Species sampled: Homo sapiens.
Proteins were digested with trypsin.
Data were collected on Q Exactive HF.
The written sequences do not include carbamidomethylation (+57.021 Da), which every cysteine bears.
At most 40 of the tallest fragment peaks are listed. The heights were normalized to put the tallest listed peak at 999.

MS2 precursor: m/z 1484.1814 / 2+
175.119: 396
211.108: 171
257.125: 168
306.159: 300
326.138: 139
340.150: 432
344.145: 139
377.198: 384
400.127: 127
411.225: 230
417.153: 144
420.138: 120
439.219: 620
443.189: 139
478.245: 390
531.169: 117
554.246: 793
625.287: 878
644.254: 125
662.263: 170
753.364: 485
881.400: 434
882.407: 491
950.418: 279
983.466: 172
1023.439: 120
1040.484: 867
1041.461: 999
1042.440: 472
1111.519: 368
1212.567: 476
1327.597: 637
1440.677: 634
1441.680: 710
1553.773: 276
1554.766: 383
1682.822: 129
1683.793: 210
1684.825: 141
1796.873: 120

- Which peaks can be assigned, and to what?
  y1 at 175.119; b2 at 211.108; internal-QQ at 257.125; y2 at 306.159; b3 at 340.150; internal-EVD at 344.145; y3 at 377.198; a4 at 411.225; internal-QQC at 417.153; internal-QCM at 420.138; b4 at 439.219; internal-DAQQ at 443.189; y4 at 478.245; b5 at 554.246; b6 at 625.287; y6 at 753.364; b8 at 881.400; y7 at 882.407; y8 at 983.466; y9 at 1040.484; y10 at 1111.519; y11 at 1212.567; y12 at 1327.597; y13 at 1440.677; y13 M+1 at 1441.680; y14 at 1553.773; y14 M+1 at 1554.766; y15 at 1682.822

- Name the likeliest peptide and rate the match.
  (-17.03)-QVEVDAQQCMLEILDTAGTEQFTAMR (prob. 0.99)

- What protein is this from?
  Ras-related protein Rap-1b (RAP1B, P61224), residues 43 to 68; it is shared, with other genes numbering 1.

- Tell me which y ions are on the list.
  y1, y2, y3, y4, y6, y7, y8, y9, y10, y11, y12, y13, y14 and y15.

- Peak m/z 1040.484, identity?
  At m/z 1040.484 the ion is y9, which denotes the last 9 residues (GTEQFTAMR), charge 1+.

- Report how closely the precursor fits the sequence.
  The m/z should be 1484.1803 in theory, so the error is +0.8 ppm.